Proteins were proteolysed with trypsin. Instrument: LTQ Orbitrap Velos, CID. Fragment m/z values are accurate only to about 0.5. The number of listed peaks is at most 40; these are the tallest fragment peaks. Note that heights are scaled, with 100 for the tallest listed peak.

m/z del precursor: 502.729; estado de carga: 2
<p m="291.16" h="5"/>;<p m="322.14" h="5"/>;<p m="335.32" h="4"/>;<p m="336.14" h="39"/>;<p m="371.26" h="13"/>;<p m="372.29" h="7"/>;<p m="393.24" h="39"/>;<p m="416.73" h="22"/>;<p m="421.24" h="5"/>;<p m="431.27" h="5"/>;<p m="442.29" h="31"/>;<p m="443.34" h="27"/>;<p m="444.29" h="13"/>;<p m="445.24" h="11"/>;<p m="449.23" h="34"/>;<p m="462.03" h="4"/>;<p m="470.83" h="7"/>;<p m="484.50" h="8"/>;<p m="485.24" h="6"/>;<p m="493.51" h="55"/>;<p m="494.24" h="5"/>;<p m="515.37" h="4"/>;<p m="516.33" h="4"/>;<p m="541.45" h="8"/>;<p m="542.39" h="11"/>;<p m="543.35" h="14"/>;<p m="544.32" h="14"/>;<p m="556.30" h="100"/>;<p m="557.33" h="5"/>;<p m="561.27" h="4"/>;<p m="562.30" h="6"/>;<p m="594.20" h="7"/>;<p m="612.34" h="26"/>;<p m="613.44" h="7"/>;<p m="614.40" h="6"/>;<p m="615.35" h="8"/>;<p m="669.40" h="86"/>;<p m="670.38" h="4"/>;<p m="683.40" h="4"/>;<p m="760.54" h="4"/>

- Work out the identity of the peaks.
  322.14: y(2)
335.32: y(5)++
336.14: b(3)
393.24: y(3)
416.73: y(6)++
421.24: a(4)
431.27: b(4)-H2O
449.23: b(4)
493.51: prec-H2O++
556.30: y(4)
557.33: y(4) M+1
594.20: b(5)-H2O
612.34: b(5)
613.44: b(5) M+1
669.40: y(5)
670.38: y(5) M+1
683.40: b(6)

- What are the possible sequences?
  DGYLYAM[+15.9949]R - 0.99